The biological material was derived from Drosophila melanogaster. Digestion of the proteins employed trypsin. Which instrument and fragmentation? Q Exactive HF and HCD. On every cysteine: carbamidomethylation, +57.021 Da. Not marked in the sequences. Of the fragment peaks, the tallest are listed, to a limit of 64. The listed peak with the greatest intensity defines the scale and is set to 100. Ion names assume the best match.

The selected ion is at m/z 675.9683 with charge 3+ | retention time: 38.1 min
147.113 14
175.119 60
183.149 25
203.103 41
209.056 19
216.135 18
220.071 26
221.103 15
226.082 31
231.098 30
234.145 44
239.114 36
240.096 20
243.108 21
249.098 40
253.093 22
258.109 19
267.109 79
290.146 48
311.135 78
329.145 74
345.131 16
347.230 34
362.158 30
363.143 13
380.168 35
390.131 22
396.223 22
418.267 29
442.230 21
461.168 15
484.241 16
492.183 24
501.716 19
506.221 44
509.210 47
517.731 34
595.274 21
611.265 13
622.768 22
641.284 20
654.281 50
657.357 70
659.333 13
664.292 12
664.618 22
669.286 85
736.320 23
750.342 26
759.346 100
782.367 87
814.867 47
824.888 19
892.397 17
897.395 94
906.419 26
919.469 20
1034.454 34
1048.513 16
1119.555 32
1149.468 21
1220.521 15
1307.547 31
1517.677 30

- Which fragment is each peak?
  y1 175.119
y2 290.146
y4 506.221
y5 669.286
y6 782.367
y7 897.395
y8 1034.454
y8 2+ 517.731
y10 1220.521
y11 1307.547
y11 2+ 654.281
y13 1517.677
y13 2+ 759.346
y15 2+ 892.397
b2 243.108
b3 380.168
b4 509.210
b11 2+ 622.768
y13-H2O 2+ 750.342
y14-H2O 2+ 814.867
b2-NH3 226.082
b3-H2O 362.158
b3-NH3 363.143
b4-NH3 492.183
int. HE-CO 239.114
int. HE-H2O 249.098
int. DH 253.093
int. HE 267.109
int. PISAD 484.241

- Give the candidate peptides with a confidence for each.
  * NQHEPISADHDLYSEDR (99%)
Further peaks fit a co-eluting peptide: TEAESENLELSK (2+, m/z 675.33): y1 147.113, b2 231.098, y2 234.145, y3 347.230, y8 919.469, y9 1048.513, y10 1119.555